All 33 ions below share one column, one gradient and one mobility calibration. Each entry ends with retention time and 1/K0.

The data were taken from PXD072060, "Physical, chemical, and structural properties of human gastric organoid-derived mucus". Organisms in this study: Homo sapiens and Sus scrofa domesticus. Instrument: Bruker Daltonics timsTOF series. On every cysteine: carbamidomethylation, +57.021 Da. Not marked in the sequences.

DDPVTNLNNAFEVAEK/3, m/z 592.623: 43.8 min, 1/K0 0.799
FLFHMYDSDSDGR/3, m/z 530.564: 37.0 min, 1/K0 0.763
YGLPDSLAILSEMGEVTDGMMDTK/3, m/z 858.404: 76.8 min, 1/K0 0.936
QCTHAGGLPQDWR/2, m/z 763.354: 22.2 min, 1/K0 0.957
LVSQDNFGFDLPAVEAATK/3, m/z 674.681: 53.8 min, 1/K0 0.818
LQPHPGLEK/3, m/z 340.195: 11.7 min, 1/K0 0.701
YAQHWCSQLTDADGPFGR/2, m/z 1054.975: 38.6 min, 1/K0 1.146
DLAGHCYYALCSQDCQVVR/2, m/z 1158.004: 34.8 min, 1/K0 1.181
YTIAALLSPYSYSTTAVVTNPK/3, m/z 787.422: 60.8 min, 1/K0 0.979
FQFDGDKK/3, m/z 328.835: 12.6 min, 1/K0 0.641
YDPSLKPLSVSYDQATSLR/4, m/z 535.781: 42.1 min, 1/K0 0.815
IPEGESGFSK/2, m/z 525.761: 15.3 min, 1/K0 0.798
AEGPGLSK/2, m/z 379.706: 5.6 min, 1/K0 0.712
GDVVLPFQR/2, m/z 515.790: 34.3 min, 1/K0 0.802
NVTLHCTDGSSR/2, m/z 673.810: 9.2 min, 1/K0 0.910
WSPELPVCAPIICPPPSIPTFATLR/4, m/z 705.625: 71.9 min, 1/K0 0.908
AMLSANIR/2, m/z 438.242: 21.3 min, 1/K0 0.774
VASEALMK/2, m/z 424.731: 13.1 min, 1/K0 0.732
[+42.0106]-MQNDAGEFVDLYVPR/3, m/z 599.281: 55.0 min, 1/K0 0.856
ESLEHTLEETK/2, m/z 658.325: 22.2 min, 1/K0 0.914
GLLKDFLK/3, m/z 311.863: 37.8 min, 1/K0 0.670
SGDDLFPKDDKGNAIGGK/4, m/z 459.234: 23.9 min, 1/K0 0.763
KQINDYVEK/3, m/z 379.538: 12.9 min, 1/K0 0.674
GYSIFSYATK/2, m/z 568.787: 36.8 min, 1/K0 0.835
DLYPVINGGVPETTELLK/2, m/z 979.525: 53.1 min, 1/K0 1.116
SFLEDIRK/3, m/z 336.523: 26.7 min, 1/K0 0.634
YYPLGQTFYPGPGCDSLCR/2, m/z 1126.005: 46.1 min, 1/K0 1.171
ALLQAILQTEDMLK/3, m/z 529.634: 68.7 min, 1/K0 0.789
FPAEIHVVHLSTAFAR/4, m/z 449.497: 45.0 min, 1/K0 0.795
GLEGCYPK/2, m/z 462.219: 14.2 min, 1/K0 0.777
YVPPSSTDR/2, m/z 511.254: 9.8 min, 1/K0 0.803
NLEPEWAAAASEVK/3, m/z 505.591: 39.4 min, 1/K0 0.781
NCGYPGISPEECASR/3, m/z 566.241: 23.1 min, 1/K0 0.770